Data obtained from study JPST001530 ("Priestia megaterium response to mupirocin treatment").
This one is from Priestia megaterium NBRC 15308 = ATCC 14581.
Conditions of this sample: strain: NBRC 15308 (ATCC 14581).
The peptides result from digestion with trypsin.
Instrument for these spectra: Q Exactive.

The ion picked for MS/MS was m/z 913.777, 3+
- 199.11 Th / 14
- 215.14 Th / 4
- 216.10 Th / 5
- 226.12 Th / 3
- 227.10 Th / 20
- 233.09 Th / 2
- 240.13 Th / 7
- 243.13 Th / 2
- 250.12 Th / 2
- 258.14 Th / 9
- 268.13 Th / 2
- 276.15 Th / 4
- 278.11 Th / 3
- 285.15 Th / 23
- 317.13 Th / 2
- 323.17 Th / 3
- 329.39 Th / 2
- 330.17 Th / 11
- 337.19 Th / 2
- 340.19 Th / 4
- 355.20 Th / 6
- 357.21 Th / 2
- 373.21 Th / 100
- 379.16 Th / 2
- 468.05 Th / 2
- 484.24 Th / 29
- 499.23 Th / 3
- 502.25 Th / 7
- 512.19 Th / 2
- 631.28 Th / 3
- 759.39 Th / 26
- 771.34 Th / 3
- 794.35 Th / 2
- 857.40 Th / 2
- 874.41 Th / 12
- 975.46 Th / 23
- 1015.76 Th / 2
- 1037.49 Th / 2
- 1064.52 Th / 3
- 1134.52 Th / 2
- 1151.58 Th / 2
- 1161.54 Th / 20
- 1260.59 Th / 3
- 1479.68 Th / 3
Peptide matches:
- VGQMTNYDKLTLDVWTDGSIEPEK: 99%
Mods: none; Calculated mass: 2738.3109 Da; Matched intensity: 90%; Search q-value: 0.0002; Protein match: DNA-directed RNA polymerase subunit alpha (rpoA, A0A0B6AEF3); Organism: Priestia megaterium; Observed mass: 2738.309 Da
Marked peaks: EP-CO internal (199.11); LT internal (215.14); TN internal (216.10); EP internal (227.10); MT internal (233.09); IE internal (243.13); NY-CO internal (250.12); y2-H2O (258.14); b3-NH3 (268.13); y2 (276.15); NY internal (278.11); b3 (285.15); GQM internal (317.13); TLD internal (330.17); y3-H2O (355.20); DKL internal (357.21); y3 (373.21); TNY internal (379.16); y4-H2O (484.24); b5-H2O (499.23); y4 (502.25); b6 (631.28); y7 (759.39); b7 (794.35); y8-NH3 (857.40); y8 (874.41); y9 (975.46); b9 (1037.49); y10 (1161.54); y11 (1260.59)